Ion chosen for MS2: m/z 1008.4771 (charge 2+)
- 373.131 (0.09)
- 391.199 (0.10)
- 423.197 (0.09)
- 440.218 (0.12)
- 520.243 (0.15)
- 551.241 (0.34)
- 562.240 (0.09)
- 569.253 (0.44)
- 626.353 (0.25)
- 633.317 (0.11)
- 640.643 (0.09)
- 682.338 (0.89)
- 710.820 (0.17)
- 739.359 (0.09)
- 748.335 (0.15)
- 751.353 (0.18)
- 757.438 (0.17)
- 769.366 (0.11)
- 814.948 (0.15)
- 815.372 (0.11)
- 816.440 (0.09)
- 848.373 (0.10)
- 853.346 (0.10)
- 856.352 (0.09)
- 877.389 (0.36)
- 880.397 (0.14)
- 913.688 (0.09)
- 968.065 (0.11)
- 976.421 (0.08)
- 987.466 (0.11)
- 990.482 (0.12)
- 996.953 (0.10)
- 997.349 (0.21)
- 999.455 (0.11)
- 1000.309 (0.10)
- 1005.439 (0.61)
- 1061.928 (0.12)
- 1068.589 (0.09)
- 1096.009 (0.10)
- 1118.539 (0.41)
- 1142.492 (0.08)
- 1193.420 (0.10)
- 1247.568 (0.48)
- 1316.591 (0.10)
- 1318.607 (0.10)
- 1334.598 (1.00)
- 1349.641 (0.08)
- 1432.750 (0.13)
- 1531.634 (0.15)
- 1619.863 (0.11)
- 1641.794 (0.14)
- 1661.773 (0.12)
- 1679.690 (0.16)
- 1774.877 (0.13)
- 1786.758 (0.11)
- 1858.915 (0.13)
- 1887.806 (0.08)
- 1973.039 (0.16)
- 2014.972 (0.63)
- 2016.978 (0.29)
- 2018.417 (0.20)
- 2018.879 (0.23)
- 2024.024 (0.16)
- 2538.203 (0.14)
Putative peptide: [Glu->pyro-Glu]-ELESQISELQEDLESER
Match probability: 65%
Observed mass: 2014.940 Da
Identified fragments: y3 (391.199) | y4 (520.243) | y5 (633.317) | y6 (748.335) | y7 (877.389) | y8 (1005.439) | y9 (1118.539) | y10 (1247.568) | y11 (1334.598) | b5 (569.253) | b6 (682.338) | b7 (769.366) | y11-H2O (1316.591) | b5-H2O (551.241) | b7-H2O (751.353) | b8-H2O (880.397) | p-H2O^2 (999.455) | QED internal (373.131)

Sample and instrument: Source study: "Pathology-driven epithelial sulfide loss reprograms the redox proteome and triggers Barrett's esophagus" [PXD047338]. Origin (species): Homo sapiens. Conditions of this sample: material: esophageal biopsy. The peptides come from proteins digested with trypsin. The measurements were made on timsTOF Pro 2.